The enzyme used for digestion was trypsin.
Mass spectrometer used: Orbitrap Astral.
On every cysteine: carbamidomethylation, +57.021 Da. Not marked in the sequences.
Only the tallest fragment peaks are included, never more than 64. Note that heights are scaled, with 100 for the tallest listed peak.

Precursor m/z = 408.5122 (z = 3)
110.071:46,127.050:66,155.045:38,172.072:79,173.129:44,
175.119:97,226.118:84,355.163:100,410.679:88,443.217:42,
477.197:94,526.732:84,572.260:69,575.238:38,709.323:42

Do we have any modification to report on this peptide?
No modifications to list.

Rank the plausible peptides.
- GNVDEHEMHR, probability 99%

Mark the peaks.
  355.163 y_5(2+)
  175.119 y_1
  477.197 y_7(2+)
  410.679 y_6-18(2+)
  526.732 y_8(2+)
  172.072 b_2
  572.260 y_4
  110.071 immonium H
  443.217 y_3
  709.323 y_5
  575.238 y_9-17(2+)
  155.045 b_2-17

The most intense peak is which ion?
m/z 355.163 is assigned as y_5(2+), that is, the last 5 residues (HEMHR), charge 2+.

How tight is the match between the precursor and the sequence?
That is an error of -0.1 ppm, since the calculated m/z is 408.5122.

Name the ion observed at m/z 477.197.
m/z 477.197 is due to y_7(2+), that is, the last 7 residues (DEHEMHR), charge 2+.

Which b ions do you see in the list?
b2.